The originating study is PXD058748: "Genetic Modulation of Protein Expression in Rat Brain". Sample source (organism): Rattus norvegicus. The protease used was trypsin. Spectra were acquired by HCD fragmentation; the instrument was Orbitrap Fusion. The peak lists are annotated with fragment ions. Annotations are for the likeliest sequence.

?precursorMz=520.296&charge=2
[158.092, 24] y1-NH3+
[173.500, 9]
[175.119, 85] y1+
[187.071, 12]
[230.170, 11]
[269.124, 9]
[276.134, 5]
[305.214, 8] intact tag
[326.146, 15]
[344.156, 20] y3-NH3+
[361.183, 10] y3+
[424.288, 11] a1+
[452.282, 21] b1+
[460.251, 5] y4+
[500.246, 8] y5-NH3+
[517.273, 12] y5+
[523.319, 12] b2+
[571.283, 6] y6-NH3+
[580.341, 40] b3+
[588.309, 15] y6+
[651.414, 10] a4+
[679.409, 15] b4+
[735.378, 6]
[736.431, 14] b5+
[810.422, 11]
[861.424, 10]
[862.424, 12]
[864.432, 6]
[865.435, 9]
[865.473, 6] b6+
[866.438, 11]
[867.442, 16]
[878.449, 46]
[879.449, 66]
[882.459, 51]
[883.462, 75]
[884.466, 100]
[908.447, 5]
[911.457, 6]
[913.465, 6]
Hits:
1. (+304.21)-FAGVGER, probability 65%
2. (+304.21)-AFGVGER, probability 10%
The peaks leave doubt about the order of one residue pair.
Measured neutral mass: 1038.577 Da